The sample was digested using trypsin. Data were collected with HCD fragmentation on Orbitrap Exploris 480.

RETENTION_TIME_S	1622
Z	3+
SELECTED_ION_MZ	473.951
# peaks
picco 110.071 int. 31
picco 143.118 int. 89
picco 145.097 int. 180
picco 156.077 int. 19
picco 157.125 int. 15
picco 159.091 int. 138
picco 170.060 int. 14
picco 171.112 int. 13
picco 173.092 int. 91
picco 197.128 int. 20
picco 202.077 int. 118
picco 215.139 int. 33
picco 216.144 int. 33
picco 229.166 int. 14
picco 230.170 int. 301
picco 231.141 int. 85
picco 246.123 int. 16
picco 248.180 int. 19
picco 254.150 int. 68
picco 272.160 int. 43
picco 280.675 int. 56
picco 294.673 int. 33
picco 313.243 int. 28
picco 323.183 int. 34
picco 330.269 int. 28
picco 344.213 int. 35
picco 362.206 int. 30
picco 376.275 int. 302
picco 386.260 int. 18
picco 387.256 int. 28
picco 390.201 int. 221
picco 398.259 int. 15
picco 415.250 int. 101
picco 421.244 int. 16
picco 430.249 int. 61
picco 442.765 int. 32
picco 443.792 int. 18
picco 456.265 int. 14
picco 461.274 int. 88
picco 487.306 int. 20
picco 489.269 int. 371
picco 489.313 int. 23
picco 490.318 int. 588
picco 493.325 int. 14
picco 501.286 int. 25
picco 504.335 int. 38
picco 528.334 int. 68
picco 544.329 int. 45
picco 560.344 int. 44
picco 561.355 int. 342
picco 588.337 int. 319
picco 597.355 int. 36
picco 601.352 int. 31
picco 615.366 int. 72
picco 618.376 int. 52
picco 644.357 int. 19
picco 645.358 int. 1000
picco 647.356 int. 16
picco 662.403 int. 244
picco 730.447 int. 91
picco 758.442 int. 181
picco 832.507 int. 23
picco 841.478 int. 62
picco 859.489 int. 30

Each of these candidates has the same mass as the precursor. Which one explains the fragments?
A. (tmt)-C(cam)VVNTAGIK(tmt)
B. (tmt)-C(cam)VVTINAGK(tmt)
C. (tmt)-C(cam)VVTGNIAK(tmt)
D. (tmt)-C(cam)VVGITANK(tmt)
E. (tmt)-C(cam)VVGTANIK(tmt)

D, that is, (tmt)-C(cam)VVGITANK(tmt). The b and y ions that match come to 5 for A, 7 for B, 5 for C, 11 for D and 6 for E.

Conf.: secure, 99%
Marked peaks:
y1 376.275
y2 490.318
y3 561.355
y4 662.403
y6 832.507
b1 390.201
b2 489.269
b3 588.337
b4 645.358
b5 758.442
b6 859.489
y3-17 544.329
b6-18 841.478
a1 362.206
a2 461.274
a3 560.344
a5 730.447
internal-GI-28 143.118
internal-TA-28 145.097
internal-GI 171.112
internal-TA 173.092
internal-IT-18 197.128
internal-IT 215.139
internal-GIT-18 254.150
internal-GIT 272.160
tag ion 230.170